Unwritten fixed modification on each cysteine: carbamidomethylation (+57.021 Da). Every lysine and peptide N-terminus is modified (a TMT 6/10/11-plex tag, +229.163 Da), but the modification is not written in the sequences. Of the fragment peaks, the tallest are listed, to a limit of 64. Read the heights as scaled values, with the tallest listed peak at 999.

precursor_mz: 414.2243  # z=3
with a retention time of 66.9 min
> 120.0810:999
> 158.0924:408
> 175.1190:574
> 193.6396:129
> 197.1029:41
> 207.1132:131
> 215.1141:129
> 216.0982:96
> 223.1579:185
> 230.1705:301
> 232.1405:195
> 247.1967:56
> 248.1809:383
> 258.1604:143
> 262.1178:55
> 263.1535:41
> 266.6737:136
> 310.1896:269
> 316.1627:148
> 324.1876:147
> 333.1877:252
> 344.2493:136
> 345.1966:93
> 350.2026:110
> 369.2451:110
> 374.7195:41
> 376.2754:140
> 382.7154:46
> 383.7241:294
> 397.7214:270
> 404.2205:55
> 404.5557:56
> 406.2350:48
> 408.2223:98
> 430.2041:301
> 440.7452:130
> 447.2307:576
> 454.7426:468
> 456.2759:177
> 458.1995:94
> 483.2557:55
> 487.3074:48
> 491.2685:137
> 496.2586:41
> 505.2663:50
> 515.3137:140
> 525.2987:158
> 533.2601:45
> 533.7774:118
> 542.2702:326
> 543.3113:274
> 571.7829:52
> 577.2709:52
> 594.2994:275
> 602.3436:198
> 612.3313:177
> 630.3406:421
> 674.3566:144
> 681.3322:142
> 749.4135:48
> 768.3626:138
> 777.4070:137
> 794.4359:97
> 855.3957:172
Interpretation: RSSSFNTGR
Estimated confidence: firm, 99%
PTMs: only the fixed ones
Calculated monoisotopic mass: 1239.6523 Da
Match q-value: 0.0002
Source protein: GDP-mannose 4,6 dehydratase (GMDS, O60547)
Residues: 56-64
Measured neutral mass: 1239.651 Da
Peak labels:
* 120.08 = immonium F
* 447.23 = y4
* 175.12 = y1
* 454.74 = b6^2
* 630.34 = b4-17
* 158.09 = y1-17
* 430.20 = y4-17
* 230.17 = tag ion
* 594.30 = y5
* 543.31 = b3-17
* 397.72 = b5^2
* 333.19 = y3
* 232.14 = y2
* 456.28 = b2-17
* 855.40 = y8
* 316.16 = y3-17
* 324.19 = b4^2
* 681.33 = y6
* 768.36 = y7
* 777.41 = b5-17
* 193.64 = b1^2
* 215.11 = y2-17
* 533.78 = b8^2
* 408.22 = precursor-18^3
* 794.44 = b5
* 216.10 = int(NT)
* 262.12 = int(FN)
* 577.27 = y5-17
* 505.27 = b7^2
* 496.26 = b7-18^2

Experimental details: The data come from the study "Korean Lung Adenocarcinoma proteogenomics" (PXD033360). Derived from Homo sapiens. Peptides were produced with trypsin as the protease. Acquisition details: instrument Q Exactive, fragmentation HCD.